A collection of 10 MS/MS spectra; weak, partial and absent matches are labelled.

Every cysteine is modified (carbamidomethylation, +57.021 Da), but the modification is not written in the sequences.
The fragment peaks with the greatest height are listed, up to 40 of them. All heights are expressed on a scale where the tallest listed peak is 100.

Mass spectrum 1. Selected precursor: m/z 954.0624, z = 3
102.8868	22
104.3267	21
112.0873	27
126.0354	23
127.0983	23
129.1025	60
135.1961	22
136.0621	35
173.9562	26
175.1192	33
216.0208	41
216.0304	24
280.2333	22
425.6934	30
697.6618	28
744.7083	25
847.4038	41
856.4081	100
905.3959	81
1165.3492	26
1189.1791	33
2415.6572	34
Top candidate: unknown

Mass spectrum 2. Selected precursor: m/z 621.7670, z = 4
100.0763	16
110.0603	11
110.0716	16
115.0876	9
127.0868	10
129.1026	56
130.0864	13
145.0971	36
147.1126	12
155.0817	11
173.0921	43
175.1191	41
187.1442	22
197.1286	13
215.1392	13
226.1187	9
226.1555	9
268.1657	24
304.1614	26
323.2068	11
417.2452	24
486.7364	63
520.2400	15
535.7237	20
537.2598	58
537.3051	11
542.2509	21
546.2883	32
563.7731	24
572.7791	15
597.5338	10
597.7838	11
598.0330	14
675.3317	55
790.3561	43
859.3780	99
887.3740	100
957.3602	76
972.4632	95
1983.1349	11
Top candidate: unassigned

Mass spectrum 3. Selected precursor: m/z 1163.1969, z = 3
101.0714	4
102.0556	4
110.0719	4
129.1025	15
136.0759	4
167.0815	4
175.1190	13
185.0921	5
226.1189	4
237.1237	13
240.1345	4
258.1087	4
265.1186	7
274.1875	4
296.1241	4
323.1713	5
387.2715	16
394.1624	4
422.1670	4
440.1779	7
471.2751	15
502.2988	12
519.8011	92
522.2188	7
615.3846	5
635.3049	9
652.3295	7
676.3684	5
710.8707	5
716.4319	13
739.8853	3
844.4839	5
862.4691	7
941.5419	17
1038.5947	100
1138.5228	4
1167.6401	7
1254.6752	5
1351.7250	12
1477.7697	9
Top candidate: no reliable match

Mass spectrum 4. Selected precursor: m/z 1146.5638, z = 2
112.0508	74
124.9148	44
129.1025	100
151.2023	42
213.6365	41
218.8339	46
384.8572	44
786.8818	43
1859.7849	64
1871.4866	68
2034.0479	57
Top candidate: unknown

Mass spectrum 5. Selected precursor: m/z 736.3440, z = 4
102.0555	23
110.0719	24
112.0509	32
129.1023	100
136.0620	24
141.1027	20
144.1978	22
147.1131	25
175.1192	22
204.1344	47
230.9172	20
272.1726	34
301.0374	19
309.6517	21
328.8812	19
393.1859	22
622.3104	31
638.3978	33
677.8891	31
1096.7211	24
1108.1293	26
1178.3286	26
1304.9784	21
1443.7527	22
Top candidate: none found

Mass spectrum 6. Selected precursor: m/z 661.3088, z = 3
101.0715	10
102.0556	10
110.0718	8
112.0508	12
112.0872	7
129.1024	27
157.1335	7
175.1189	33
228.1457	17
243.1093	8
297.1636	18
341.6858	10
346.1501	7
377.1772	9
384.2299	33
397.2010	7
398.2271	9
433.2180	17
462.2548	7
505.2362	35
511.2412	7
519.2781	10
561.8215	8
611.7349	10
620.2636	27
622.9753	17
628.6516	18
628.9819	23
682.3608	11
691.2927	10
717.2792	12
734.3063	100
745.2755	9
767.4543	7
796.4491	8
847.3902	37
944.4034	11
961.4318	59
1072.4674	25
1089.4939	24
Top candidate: none found

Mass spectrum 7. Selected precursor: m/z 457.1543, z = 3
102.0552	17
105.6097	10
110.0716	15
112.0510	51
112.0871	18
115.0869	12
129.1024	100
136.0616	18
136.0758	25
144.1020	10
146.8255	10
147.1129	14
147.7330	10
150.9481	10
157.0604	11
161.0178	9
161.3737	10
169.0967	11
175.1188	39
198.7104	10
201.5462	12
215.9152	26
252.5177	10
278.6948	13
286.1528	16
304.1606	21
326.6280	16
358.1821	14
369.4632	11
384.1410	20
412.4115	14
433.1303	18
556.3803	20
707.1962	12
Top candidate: unknown

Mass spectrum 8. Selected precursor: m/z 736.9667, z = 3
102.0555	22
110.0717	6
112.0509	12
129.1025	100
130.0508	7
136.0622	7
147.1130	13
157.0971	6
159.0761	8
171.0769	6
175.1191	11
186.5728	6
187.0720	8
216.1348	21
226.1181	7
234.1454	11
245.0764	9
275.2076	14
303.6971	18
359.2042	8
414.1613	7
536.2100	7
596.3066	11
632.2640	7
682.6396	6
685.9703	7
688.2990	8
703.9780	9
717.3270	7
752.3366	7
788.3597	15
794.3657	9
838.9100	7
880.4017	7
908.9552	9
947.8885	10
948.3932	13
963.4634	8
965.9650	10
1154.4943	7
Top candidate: no peptide assigned

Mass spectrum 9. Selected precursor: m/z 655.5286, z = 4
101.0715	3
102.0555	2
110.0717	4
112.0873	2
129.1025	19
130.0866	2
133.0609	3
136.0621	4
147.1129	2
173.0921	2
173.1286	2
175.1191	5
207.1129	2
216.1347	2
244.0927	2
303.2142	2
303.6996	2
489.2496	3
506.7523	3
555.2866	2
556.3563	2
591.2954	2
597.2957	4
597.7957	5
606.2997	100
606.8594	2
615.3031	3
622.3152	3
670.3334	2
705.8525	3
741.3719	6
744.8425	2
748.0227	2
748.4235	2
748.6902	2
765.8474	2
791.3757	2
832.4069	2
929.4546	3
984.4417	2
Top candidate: no peptide assigned

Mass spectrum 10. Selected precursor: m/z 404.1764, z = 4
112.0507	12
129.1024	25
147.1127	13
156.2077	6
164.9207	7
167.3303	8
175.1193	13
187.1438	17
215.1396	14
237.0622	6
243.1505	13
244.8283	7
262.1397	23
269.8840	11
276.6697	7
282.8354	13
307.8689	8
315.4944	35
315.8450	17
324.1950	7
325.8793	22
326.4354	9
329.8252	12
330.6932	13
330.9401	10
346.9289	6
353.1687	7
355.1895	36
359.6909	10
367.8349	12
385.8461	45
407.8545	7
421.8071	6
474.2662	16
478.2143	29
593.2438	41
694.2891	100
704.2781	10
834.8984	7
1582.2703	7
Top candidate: no reliable match

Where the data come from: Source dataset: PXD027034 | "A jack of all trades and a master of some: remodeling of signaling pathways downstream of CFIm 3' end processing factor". Sampled organism(s): Homo sapiens. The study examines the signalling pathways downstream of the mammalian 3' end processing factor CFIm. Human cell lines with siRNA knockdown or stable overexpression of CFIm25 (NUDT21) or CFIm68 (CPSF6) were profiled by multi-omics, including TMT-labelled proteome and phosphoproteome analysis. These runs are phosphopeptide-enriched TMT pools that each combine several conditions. For these measurements the instrument was Q Exactive HF.